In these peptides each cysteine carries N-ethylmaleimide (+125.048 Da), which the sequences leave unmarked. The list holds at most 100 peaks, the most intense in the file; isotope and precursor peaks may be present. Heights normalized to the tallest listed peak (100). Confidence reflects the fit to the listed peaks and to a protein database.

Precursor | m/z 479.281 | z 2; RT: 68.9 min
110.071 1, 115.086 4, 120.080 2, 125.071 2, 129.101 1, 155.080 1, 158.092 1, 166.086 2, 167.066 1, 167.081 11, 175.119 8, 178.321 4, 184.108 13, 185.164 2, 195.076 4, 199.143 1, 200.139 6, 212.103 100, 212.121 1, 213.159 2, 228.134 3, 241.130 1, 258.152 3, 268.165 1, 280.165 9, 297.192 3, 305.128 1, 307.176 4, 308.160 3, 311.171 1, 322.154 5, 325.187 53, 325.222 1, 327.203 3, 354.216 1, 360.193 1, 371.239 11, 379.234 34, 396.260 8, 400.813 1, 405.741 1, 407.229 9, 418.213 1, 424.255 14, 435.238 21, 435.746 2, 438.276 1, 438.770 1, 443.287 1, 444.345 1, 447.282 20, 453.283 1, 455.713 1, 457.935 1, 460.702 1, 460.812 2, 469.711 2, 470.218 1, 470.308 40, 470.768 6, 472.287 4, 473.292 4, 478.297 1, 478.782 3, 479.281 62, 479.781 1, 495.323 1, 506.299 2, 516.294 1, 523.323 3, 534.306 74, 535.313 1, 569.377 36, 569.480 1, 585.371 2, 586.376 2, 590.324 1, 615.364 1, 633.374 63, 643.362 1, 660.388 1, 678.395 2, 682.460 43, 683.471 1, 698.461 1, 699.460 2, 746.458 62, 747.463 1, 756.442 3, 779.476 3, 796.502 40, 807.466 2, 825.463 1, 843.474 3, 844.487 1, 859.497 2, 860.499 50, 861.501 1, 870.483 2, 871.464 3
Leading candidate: PNLVVLM[Oxidation]R, almost certain
Modifications: oxidation on M7; Share of listed intensity explained: 85%; Measured neutral mass: 956.547 Da
Peak labels:
158.092  y1-NH3
175.119  y1
184.108  a2
185.164  int. LV-CO
195.076  b2-NH3
199.143  int. VV
200.139  int. NL-CO
212.103  b2
213.159  int. LV
228.134  int. NL
297.192  a3
305.128  y2-NH3
307.176  b3-H2O
308.160  b3-NH3
322.154  y2
325.187  b3
327.203  int. NLV
360.193  int. VLM[Oxidation]
371.239  y3-CH4SO
396.260  a4
407.229  b4-NH3
418.213  y3-NH3
424.255  b4
435.238  y3
447.282  prec-CH4SO++
470.308  y4-CH4SO
470.768  prec-NH3++
479.281  prec++
479.781  prec++ M+1
506.299  b5-NH3
516.294  y4-H2O
523.323  b5
534.306  y4
535.313  y4 M+1
569.377  y5-CH4SO
633.374  y5
682.460  y6-CH4SO
746.458  y6
747.463  y6 M+1
796.502  y7-CH4SO
843.474  y7-NH3
860.499  y7
861.501  y7 M+1

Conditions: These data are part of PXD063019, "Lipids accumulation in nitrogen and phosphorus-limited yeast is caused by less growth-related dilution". The study covers Yarrowia lipolytica and Rhodotorula toruloides. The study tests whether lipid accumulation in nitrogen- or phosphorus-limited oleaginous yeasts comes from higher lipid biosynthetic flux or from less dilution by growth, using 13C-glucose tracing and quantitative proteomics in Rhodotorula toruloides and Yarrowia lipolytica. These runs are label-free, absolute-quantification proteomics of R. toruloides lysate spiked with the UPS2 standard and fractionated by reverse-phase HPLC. Recorded for this sample: strain: IFO0880; material: cells; method: label-free data-dependent acquisition, Orbitrap Fusion Lumos. The proteins underwent trypsin digestion. Precursor fragmentation: HCD.